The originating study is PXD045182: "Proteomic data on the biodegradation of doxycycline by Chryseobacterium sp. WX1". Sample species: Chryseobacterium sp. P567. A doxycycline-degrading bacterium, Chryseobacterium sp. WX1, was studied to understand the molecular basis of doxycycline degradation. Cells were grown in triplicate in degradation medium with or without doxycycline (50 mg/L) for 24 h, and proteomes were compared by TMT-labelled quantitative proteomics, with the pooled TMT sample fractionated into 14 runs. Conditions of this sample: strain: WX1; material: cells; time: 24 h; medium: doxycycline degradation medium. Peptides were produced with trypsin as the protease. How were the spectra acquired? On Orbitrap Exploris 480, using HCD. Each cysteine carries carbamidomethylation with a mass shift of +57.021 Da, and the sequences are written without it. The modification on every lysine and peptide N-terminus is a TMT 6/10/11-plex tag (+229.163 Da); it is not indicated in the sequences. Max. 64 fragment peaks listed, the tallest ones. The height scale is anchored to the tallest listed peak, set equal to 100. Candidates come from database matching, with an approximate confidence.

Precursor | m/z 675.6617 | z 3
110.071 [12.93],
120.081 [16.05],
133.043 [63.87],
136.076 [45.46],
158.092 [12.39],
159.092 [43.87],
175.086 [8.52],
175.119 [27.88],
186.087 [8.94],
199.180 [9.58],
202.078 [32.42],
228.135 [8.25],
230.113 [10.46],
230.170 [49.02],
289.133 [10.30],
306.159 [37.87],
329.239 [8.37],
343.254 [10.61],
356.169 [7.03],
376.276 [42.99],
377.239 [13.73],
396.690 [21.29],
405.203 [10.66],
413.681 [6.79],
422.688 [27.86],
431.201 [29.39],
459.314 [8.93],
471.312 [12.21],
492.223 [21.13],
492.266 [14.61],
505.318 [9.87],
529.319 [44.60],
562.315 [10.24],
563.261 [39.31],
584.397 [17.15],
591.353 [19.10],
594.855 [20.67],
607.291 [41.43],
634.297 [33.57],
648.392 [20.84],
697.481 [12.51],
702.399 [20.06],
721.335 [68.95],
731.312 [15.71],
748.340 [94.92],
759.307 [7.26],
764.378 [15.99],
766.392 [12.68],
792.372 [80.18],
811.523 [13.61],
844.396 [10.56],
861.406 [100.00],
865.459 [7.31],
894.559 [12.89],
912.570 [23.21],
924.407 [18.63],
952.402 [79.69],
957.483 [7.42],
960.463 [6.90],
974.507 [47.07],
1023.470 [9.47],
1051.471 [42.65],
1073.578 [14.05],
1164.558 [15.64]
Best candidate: FDDNACVLLNAAGEMR
Probability correct: 99%
PTMs: only the fixed ones
Calculated mass: 2023.9658 Da
Share of listed intensity explained: 56%
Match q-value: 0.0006
Protein match: Large ribosomal subunit protein uL14 (rplN, A0A1Z3W7C2)
Residues: 79-94
Observed mass: 2023.963 Da
Labelled peaks: y1 (175.119), y2 (306.159), y4 (492.223), y5 (563.261), y6 (634.297), y7 (748.340), y9 (974.507), y10 (1073.578), b1 (377.239), b2 (492.266), b3 (607.291), b4 (721.335), b5 (792.372), b6 (952.402), b7 (1051.471), b8 (1164.558), y1-NH3 (158.092), y2-NH3 (289.133), y7-NH3 (731.312), y8-NH3 (844.396), y9-NH3 (957.483), a5 (764.378), a6 (924.407), a7 (1023.470), internal-NA (186.087), internal-LN (228.135), F immonium (120.081), C(cam) immonium (133.043), cleaved tag (230.170)
Likely interfering peptide: LQIIGGTWYGGEM[+15.9949]K/3 at m/z 676.37, with y1 (376.276), b2 (471.312), b3 (584.397), b4 (697.481), y5 (766.392), b6 (811.523), b7 (912.570)